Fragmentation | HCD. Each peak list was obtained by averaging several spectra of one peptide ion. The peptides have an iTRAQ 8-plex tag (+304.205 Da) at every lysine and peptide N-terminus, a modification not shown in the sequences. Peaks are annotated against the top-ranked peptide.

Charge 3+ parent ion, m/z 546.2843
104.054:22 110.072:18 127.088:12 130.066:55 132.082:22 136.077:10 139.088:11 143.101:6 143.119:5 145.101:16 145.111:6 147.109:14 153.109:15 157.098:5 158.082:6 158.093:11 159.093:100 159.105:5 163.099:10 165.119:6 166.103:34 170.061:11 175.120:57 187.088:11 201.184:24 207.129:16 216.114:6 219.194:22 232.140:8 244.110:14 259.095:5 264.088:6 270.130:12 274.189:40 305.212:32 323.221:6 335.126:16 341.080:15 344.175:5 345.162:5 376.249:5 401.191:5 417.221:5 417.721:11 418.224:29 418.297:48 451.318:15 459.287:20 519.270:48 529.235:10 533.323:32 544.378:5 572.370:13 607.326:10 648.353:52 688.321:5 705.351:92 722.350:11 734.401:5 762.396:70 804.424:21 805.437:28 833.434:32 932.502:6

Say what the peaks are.
y(1)	175.120
y(3)	418.224
y(4)	519.270
y(5)	705.351
y(6)	804.424
b(1)	418.297
b(2)	533.323
b(3)	648.353
b(4)	762.396
b(5)	833.434
b(6)	932.502
y(1)-NH3	158.093
y(2)-NH3	344.175
y(3)-NH3	401.191
y(5)-NH3	688.321
a(4)	734.401
a(5)	805.437
internal GW-CO	216.114
internal GW	244.110
internal WTG	345.162
W immonium	159.093
cleaved tag	305.212

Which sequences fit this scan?
1. LDDNAVWTGWR - confident, 99%

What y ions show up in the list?
y1, y3, y4, y5 and y6.

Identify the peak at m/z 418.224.
At m/z 418.224 the ion is y(3), which denotes the last 3 residues (GWR), charge 1+.

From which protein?
5-oxoprolinase subunit C (pxpC, P75745), residues 81 to 91.